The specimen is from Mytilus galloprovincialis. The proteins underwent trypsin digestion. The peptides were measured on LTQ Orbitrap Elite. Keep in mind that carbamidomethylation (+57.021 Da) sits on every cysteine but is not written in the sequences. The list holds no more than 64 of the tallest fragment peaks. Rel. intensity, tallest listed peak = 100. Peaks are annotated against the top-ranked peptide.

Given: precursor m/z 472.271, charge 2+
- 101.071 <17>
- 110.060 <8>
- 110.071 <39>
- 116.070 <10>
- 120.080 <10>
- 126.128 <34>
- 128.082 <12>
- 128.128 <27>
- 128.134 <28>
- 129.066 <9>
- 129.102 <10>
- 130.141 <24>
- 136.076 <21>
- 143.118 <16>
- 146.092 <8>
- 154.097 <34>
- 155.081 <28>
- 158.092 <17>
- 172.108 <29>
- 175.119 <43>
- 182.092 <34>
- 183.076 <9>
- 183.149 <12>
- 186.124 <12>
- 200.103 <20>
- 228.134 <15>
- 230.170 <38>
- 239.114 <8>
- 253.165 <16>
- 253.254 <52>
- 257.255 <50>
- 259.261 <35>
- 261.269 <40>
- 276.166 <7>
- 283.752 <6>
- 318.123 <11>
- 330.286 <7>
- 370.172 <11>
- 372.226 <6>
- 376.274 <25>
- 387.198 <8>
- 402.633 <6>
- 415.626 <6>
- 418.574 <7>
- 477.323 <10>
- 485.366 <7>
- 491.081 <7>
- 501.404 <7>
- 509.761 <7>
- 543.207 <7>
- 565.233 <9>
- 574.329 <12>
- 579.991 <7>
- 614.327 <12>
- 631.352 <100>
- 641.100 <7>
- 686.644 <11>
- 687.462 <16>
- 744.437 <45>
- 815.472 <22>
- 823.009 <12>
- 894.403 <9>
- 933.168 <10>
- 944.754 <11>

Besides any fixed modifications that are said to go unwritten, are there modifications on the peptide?
Negative.

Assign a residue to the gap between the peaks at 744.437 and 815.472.
Here the gap is 71.035, a match for alanine (A) with its residue mass of 71.037.

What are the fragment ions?
y_1 +R 175.119; y_2 +T 276.166; y_5 +GLQ 574.329; y_6 +G 631.352; y_7 +I 744.437; y_8 +A 815.472; b_2 +QA 200.103; y_1-NH3 158.092; y_3-NH3 387.198; y_6-NH3 614.327; b_2-H2O 182.092; b_2-NH3 183.076; a_1 101.071; a_2 172.108; int. IGG 228.134

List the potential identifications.
  QAIGGLQTR (prob. 99%)